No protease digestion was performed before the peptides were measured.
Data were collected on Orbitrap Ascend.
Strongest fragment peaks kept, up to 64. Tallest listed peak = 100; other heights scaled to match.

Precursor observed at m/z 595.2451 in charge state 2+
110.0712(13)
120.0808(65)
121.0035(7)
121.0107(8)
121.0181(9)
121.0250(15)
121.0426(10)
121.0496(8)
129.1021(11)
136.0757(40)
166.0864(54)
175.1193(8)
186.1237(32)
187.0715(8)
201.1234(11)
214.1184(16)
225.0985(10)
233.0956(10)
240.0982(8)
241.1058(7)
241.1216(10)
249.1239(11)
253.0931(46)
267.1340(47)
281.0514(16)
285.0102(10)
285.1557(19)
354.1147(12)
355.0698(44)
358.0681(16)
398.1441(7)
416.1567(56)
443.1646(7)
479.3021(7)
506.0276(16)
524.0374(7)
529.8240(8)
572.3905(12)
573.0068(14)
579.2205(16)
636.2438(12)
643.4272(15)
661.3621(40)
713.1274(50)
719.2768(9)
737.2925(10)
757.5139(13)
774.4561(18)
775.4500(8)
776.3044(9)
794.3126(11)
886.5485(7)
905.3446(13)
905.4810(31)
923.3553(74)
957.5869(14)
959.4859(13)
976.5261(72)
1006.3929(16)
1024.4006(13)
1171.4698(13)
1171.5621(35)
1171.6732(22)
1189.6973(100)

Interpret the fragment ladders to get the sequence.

Precursor (2+) at m/z 595.2451: neutral mass 1188.476 Da.

b ions read from the N-terminal end; the starting point is a proton (1.007):
b2 253.0931: +252.0858 = maybe D + H; order not shown
b3 416.1567: +163.0636 = Y
b4 579.2205: +163.0638 = Y
b5 636.2438: +57.0233 = G
b6 737.2925: +101.0487 = T
b7 794.3126: +57.0201 = G
b8 923.3553: +129.0427 = E
b9 1024.4006: +101.0453 = T
The last b ion falls 147.07 short of MH+ minus water, which corresponds to F

Together the steps give (252.0858 Da)YYGTGETF, with each open stretch written as its mass.

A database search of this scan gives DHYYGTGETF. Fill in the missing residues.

252.0858 Da is DH, whose residues add up to 252.086.
The peptide's calculated mass is 1188.472 Da.

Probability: 0.99
Fragment ions: y1 at 166.0864, y2 at 267.1340, b2 at 253.0931, b3 at 416.1567, b4 at 579.2205, b5 at 636.2438, b6 at 737.2925, b7 at 794.3126, b8 at 923.3553, b9 at 1024.4006, y2-H2O at 249.1239, b3-H2O at 398.1441, b6-H2O at 719.2768, b7-H2O at 776.3044, b8-H2O at 905.3446, b9-H2O at 1006.3929, a2 at 225.0985, H immonium at 110.0712, F immonium at 120.0808, Y immonium at 136.0757